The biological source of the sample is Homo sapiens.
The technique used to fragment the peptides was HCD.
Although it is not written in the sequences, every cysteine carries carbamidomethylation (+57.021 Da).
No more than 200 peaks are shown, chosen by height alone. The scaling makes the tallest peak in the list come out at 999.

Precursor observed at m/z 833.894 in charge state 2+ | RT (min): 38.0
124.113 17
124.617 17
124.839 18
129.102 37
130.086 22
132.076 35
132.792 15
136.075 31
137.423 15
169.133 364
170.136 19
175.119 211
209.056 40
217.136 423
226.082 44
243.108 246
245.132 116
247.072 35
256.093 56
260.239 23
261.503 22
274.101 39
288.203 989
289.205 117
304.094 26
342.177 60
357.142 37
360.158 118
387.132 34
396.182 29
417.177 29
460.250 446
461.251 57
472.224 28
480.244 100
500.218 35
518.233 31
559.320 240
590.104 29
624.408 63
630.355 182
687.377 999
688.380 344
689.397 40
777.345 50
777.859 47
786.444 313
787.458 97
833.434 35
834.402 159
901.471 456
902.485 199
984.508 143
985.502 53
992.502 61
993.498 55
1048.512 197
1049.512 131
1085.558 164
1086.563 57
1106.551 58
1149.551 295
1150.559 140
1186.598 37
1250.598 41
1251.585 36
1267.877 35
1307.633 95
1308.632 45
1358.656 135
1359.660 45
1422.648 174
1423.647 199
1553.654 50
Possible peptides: {"IMDGTTM(ox)DVGAVGDLR": 0.99}
Formula: C67H115N19O26S2
Calculated mass: 1665.7702 Da
Bond coverage: 14 of 15
Source protein: N(4)-(beta-N-acetylglucosaminyl)-L-asparaginase (AGA, P20933)
Species: Homo sapiens
Precursor neutral mass: 1665.773 Da
Residues whose order the peaks leave open: G13-D14
Interpreted peaks: 175.119 y1, 288.203 y2, 460.250 y4, 559.320 y5, 630.355 y6, 687.377 y7, 786.444 y8, 901.471 y9, 1048.512 y10, 1149.551 y11, 1250.598 y12, 1307.633 y13, 1422.648 y14, 777.345 y15^2, 245.132 b2, 360.158 b3, 417.177 b4, 518.233 b5, 984.508 y10-CH4SO, 1085.558 y11-CH4SO, 1186.598 y12-CH4SO, 1358.656 y14-CH4SO, 500.218 b5-H2O, 217.136 a2, 247.072 internal MD, 256.093 internal DGT-H2O, 274.101 internal DGT, 304.094 internal MDG, 289.205 y2+i, 461.251 y4+i, 688.380 y7+i, 985.502 y10-CH4SO+i, 1049.512 y10+i, 1086.563 y11-CH4SO+i, 1150.559 y11+i, 1308.632 y13+i, 1359.660 y14-CH4SO+i, 1423.647 y14+i